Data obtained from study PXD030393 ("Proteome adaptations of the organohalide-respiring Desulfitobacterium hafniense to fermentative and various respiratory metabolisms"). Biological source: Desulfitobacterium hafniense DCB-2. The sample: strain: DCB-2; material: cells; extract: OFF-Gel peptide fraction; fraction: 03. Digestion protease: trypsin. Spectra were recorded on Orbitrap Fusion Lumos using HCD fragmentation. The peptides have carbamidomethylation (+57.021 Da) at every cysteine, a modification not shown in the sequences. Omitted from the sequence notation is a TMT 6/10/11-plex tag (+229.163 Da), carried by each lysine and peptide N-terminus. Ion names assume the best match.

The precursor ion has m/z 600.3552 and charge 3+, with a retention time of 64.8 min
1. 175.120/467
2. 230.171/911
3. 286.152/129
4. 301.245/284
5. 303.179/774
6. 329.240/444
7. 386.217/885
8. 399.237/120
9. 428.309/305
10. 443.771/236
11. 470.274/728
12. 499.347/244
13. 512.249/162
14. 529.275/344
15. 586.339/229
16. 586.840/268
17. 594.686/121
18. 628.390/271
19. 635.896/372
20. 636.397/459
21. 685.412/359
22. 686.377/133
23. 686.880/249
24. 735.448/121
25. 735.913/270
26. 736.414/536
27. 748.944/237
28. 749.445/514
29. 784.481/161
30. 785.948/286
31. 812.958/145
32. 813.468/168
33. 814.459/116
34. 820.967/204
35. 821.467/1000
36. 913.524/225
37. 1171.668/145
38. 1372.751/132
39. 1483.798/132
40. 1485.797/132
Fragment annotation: 175.12 -> y1, 230.17 -> cleaved tag, 286.15 -> y2-NH3, 301.25 -> a1, 303.18 -> y2, 329.24 -> b1, 428.31 -> b2, 443.77 -> y5^2, 499.35 -> b3, 512.25 -> y4-NH3, 529.28 -> y4, 586.34 -> y8^2, 586.84 -> y8^2 13C, 594.69 -> p-NH3^3, 628.39 -> b4, 635.90 -> b8^2, 636.40 -> b8^2 13C, 685.41 -> b5, 686.38 -> y10^2, 735.91 -> y11^2, 748.94 -> b10^2, 784.48 -> b6, 913.52 -> b7, 1171.67 -> y8
Proposed peptides:
1. VVAEGVEKPEQR, probability 0.99
Chemical formula: C73[13C]8H137N19[15N]2O24
Calculated mass: 1798.0354 Da
Mass error: +4.6 ppm
Matched intensity: 58%
From protein: Diguanylate cyclase/phosphodiesterase with PAS/PAC sensor(S) (Dhaf_2313, B8FTB0)
Residues: 936-947
Species: Desulfitobacterium hafniense